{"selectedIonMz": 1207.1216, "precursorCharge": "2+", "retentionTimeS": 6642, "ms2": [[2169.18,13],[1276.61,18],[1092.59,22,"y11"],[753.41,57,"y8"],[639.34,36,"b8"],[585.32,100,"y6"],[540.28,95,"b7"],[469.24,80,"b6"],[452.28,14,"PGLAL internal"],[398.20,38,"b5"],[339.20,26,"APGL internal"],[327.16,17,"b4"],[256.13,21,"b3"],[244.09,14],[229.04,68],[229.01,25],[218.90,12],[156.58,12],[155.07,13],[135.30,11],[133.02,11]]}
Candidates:
#1 (ac)-AAAAAAAVGGQQPSQPELPAPGLALD - high, 90%
PTMs: acetylation on the N-terminus
Chemical formula: C105H169N29O36
Mass error: +0.1 ppm
Explained intensity: 72%
Bonds covered: 9 of 25
From protein: E3 ubiquitin-protein ligase UBR3 (UBR3, Q6ZT12)
Position in protein: 2-27
Neutral mass: 2412.229 Da
Order taken from the database: A1-A3, G9-Q15, P16-L18, P19-A20, P21-D26

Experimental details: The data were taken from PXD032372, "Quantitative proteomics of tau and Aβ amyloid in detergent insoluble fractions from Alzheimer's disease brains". The sample analysed here came from Homo sapiens. Experimental condition: material: frontal cortex; clinical group: Alzheimer's disease. The enzyme used for digestion was Lys-N. Peptides were fragmented with HCD and the spectra were recorded on Orbitrap Eclipse.